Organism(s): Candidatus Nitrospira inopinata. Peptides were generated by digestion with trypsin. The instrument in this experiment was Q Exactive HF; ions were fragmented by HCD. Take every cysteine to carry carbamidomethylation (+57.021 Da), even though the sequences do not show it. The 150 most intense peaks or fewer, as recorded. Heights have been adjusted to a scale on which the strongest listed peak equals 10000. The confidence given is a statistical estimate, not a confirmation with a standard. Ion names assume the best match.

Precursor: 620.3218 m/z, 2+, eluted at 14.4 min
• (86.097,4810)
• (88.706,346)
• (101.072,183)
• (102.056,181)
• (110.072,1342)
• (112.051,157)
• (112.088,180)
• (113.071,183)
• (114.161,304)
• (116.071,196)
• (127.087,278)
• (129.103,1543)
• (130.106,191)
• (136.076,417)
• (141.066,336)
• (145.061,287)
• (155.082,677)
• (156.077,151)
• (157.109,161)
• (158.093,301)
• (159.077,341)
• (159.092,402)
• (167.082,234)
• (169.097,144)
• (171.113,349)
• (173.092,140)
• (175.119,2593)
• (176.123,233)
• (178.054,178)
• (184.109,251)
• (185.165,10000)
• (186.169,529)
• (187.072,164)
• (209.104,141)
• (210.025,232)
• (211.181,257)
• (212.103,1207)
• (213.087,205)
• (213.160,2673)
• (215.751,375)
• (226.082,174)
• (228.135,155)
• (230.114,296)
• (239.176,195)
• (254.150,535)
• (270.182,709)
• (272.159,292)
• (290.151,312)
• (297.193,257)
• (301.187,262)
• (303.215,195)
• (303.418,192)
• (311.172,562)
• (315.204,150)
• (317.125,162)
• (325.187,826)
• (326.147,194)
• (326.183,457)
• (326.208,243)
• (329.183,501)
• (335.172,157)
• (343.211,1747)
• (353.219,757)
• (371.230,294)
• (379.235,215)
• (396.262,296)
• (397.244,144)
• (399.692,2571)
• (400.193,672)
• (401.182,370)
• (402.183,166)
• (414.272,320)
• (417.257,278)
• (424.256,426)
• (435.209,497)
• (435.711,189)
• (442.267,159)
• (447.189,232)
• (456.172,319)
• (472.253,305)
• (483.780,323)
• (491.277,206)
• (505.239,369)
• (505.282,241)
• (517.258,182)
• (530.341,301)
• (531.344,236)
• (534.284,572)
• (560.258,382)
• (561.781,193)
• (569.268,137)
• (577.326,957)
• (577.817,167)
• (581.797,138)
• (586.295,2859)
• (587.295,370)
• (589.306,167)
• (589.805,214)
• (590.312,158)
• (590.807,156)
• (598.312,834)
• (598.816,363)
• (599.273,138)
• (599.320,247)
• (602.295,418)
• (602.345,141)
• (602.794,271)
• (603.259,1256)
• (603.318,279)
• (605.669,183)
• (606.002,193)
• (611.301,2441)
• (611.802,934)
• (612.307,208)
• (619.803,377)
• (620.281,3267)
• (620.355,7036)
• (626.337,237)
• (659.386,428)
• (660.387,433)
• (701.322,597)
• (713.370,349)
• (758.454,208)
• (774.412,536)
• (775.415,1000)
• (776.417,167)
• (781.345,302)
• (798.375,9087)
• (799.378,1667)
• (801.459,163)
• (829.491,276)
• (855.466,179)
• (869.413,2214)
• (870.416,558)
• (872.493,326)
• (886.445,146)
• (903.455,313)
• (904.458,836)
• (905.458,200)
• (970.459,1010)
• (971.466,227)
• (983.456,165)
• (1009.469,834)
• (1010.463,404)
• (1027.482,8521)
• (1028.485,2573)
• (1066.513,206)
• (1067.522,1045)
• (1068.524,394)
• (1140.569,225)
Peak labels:
175.12	y1 +R
343.21	y3 +PA
472.25	y4 +E
586.30	y5 +N
701.32	y6 +D
798.38	y7 +P
399.69	y7^2+
869.41	y8 +A
435.21	y8^2+
970.46	y9 +T
1027.48	y10 +G
1140.57	y11 +I
213.16	b2 +VI
270.18	b3 +G
371.23	b4 +T
442.27	b5 +A
157.11	y1-H2O
158.09	y1-NH3
326.18	y3-NH3
569.27	y5-NH3
781.35	y7-NH3
1009.47	y10-H2O
505.24	y10-H2O^2+
561.78	y11-H2O^2+
353.22	b4-H2O
424.26	b5-H2O
185.17	a2
414.27	a5
141.07	int GT-H2O
155.08	int TA-H2O
159.08	int GT
169.10	int AP
171.11	int IG
173.09	int TA
212.10	int GTA-H2O
213.09	int PD
230.11	int GTA
254.15	int IGT-H2O
272.16	int IGT
456.17	int PDNE
86.10	imm. L/I
102.06	imm. E
112.09	imm. R-NH3
176.12	y1 iso1
186.17	a2 iso1
400.19	y7^2+ iso1
435.71	y8^2+ iso1
587.30	y5 iso1
799.38	y7 iso1
870.42	y8 iso1
971.47	y9 iso1
1028.49	y10 iso1
Likeliest peptide: VIGTAPDNEPAR
Match probability: 99%
Competing matches: nothing close
Modifications: none | Formula: C52H86N16O19 | Calculated mass: 1238.6255 Da | Precursor error: +2.8 ppm | Matched intensity: 60% | Bonds covered: 10 of 11 | Protein: Uncharacterized protein (NITINOP_2454, A0A0S4L0A2) | Residues: 230-241 | Observed mass: 1238.629 Da | Residues the ladder does not order: P10-A11